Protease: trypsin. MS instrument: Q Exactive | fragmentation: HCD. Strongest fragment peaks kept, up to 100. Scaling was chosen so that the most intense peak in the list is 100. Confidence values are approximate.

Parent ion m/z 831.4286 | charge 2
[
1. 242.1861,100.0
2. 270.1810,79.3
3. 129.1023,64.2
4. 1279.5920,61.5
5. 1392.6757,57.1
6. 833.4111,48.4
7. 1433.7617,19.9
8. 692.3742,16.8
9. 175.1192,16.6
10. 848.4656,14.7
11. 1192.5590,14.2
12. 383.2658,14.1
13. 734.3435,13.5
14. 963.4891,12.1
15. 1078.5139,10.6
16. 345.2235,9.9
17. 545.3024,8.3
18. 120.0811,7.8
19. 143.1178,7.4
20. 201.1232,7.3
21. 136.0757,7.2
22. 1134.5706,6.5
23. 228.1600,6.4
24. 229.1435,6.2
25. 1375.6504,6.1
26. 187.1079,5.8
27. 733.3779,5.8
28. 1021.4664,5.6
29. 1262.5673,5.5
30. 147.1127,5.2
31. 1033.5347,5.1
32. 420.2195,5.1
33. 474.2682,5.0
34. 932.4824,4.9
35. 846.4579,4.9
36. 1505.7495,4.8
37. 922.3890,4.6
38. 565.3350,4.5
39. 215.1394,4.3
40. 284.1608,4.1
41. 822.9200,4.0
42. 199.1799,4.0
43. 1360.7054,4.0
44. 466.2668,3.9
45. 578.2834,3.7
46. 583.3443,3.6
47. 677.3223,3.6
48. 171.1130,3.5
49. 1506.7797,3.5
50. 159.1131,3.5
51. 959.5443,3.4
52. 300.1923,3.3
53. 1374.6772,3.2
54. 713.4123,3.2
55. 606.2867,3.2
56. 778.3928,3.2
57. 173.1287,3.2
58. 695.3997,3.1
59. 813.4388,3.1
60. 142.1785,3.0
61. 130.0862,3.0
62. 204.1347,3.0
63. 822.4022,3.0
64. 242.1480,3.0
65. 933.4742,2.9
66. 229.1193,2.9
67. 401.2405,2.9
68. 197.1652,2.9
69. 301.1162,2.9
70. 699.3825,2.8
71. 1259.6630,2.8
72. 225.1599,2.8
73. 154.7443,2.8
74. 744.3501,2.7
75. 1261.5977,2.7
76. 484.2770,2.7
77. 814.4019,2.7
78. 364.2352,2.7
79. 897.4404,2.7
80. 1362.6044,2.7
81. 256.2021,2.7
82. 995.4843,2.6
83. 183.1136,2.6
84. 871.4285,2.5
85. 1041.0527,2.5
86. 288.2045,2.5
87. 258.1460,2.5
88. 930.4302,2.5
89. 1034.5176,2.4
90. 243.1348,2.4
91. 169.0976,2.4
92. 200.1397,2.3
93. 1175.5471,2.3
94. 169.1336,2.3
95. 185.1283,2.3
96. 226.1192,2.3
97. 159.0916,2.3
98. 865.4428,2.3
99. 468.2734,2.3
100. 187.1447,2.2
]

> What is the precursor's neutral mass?
Subtract 1.00728 from the m/z and multiply the result by 2: 1660.843 Da.

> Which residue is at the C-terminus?
R = arginine.

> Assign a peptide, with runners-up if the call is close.
[+57.0215]-VLISNDDGVFAEGIR
Estimated confidence: 85%

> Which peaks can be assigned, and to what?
{"imm. F": 120.0811, "a1": 129.1023, "int. GI-CO": 143.1178, "int. GI": 171.1130, "int. IS-CO": 173.1287, "y1": 175.1192, "int. IS-H2O": 183.1136, "int. IS": 201.1232, "a2": 242.1861, "b2": 270.1810, "y2": 288.2045, "y3": 345.2235, "b3": 383.2658, "y4": 474.2682, "y5": 545.3024, "y6": 692.3742, "b7": 814.4019, "parent-NH3^2": 822.9200, "y8": 848.4656, "b8": 871.4285, "y9": 963.4891, "y10": 1078.5139, "y11-NH3": 1175.5471, "y11": 1192.5590, "y12-H2O": 1261.5977, "y12-NH3": 1262.5673, "y12": 1279.5920, "y13-NH3": 1375.6504, "y13": 1392.6757, "y14": 1505.7495}

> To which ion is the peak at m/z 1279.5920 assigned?
The signal at m/z 1279.5920 is annotated y12: the last 12 residues (SNDDGVFAEGIR), charge 1+.

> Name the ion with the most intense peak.
mz=242.1861; ion=a2; description=the first 2 residues (VL), charge 1+, minus CO

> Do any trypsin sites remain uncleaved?
None were missed.